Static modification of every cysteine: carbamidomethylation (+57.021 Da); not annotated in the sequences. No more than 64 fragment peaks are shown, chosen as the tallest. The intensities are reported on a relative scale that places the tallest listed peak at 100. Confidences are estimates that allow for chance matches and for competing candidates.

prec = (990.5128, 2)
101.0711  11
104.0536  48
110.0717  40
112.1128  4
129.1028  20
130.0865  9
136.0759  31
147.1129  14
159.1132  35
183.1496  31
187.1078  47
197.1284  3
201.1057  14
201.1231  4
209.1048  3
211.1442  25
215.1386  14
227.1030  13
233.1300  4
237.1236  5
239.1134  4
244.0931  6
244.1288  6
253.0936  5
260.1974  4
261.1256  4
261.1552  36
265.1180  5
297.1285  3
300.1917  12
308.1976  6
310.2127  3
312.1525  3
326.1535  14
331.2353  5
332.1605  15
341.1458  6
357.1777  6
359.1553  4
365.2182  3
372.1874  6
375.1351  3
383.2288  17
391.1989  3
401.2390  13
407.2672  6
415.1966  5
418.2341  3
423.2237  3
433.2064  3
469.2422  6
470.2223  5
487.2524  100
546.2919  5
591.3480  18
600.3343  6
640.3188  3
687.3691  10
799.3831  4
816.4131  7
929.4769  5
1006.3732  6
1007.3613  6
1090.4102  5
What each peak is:
147.1129 y1 +K
261.1552 y2 +N
487.2524 y4 +PE
600.3343 y5 +L
687.3691 y6 +S
816.4131 y7 +E
187.1078 b2 +SV
300.1917 b3 +L
401.2390 b4 +T
129.1028 y1-H2O
130.0865 y1-NH3
244.1288 y2-NH3
372.1874 y3-H2O
469.2422 y4-H2O
470.2223 y4-NH3
799.3831 y7-NH3
383.2288 b4-H2O
546.2919 b5-H2O
159.1132 a2
183.1496 int LP-CO
197.1284 int LT-H2O
201.1231 int SL
211.1442 int LP
215.1386 int LT
227.1030 int PE
237.1236 int TY-CO
244.0931 int DQ
265.1180 int TY
341.1458 int PEN
357.1777 int DQL
375.1351 int MDQ
101.0711 imm. Q
104.0536 imm. M
136.0759 imm. Y
Sequence: SVLTYMDQLLESLPENK
Match confidence: highly likely, 90%
Mods: none; Elemental formula: C87H142N20O30S; Theoretical neutral mass: 1978.9921 Da; Precursor error: +9.5 ppm; Bonds covered: 9 of 16; Protein: Uncharacterized protein (TPE_1918, S5ZP45); Location: 755-771; Measured neutral mass: 1979.011 Da; Residues whose order the peaks leave open: S1-V2, Y5-L10, P14-E15

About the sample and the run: Sample details: organism: Treponema pedis; material: cell pellet. Peptides were generated by digestion with trypsin. Data were collected on Q Exactive.